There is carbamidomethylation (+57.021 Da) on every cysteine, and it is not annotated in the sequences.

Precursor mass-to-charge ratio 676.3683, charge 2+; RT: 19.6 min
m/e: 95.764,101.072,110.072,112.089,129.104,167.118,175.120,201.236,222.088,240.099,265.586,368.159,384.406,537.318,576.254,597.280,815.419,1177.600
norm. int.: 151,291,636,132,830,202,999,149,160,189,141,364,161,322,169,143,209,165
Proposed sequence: [Gln->pyro-Glu]-QQQPPPRPPPAR
P(correct): 0.90
Other candidates: none found
PTMs: cyclisation to pyroglutamate on the N-terminus
Molecular formula: C60H94N20O16
Mass error: +4.7 ppm
Intensity explained: 49%
Protein: NEDD4-binding protein 2-like 1 (N4bp2l1, Q3V2Q8)
Organism: Mus musculus
Precursor neutral mass: 1350.722 Da
Residues the ladder does not order: Q1-Q2, P4-R7, P8-A11
Annotation: 175.120: y1, 368.159: b3, 537.318: y5, 101.072: immonium Q, 815.419: b7, 240.099: b2, 222.088: b2-H2O, 112.089: immonium R-NH3

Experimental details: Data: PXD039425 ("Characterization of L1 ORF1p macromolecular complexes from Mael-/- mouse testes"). The sample was taken from Mus musculus. Experimental condition: strain: C57BL/6; material: testis extract; genotype: Mael knockout; time: 3 months of age; treatment: anti-ORF1p immunoprecipitation; rnase treatment: none. The proteins underwent trypsin digestion. Instrument: Q Exactive; fragmentation: HCD.